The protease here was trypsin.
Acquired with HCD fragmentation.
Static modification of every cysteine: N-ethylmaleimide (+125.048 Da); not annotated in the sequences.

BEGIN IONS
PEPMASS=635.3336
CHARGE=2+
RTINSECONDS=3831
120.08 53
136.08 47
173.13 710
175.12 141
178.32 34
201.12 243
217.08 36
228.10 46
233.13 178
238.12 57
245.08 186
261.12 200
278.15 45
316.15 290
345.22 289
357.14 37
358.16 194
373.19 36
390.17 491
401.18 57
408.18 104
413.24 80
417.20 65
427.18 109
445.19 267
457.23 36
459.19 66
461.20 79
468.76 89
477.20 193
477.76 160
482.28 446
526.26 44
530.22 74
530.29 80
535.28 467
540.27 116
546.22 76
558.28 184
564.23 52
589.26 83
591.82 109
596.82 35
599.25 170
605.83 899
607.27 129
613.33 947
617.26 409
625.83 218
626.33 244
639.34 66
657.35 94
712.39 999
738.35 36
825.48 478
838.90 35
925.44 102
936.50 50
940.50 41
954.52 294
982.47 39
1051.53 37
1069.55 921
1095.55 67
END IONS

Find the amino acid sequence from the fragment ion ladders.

Precursor: m/z 635.3336; charge: 2+; neutral mass: 1268.653 Da.

With water plus a proton (19.018) as the starting point, the y ladder from the C-terminus reads:
y1 175.12: +156.10 = R
y3 345.22: +170.10 = maybe A + V, or G + L/I; order not shown
y4 482.28: +137.06 = H
y5 613.33: +131.05 = M
y6 712.39: +99.06 = V
y7 825.48: +113.09 = L/I
y8 954.52: +129.04 = E
y9 1069.55: +115.03 = D
Going from the last y ion to the whole peptide (MH+): 200.11 = maybe L/I + S, or T + V; order not shown

b ions in order from the N-terminus, measured from a proton (1.007):
b2 201.12: +200.11 = maybe L/I + S, or T + V; order not shown
b3 316.15: +115.03 = D
b4 445.19: +129.04 = E
b5 558.28: +113.09 = L/I
b6 657.35: +99.07 = V
b8 925.44: +268.09 = maybe H + M; order not shown
b9 982.47: +57.03 = G
b10 1095.55: +113.08 = L/I
Last b -> MH+ - H2O (whole peptide): 156.10 = R

The steps fix [gap 200.11]DELVMHGLR, where a mass stands for residues that they leave open. Each L may be isoleucine.

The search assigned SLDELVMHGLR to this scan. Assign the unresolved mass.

200.11 Da is SL, whose residues add up to 200.116.
The whole peptide comes to 1268.655 Da, against 1268.653 measured.

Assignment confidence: 99%
Identified fragments: 175.12 is y1 | 345.22 is y3 | 482.28 is y4 | 613.33 is y5 | 712.39 is y6 | 825.48 is y7 | 413.24 is y7++ | 954.52 is y8 | 477.76 is y8++ | 1069.55 is y9 | 535.28 is y9++ | 591.82 is y10++ | 201.12 is b2 | 316.15 is b3 | 445.19 is b4 | 558.28 is b5 | 657.35 is b6 | 925.44 is b8 | 982.47 is b9 | 1095.55 is b10 | 936.50 is y8-H2O | 468.76 is y8-H2O++ | 1051.53 is y9-H2O | 427.18 is b4-H2O | 540.27 is b5-H2O | 639.34 is b6-H2O | 173.13 is a2 | 417.20 is a4 | 530.29 is a5 | 626.33 is prec-H2O++ | 217.08 is internal DE-CO | 245.08 is internal DE | 358.16 is internal LDE | 457.23 is internal DELV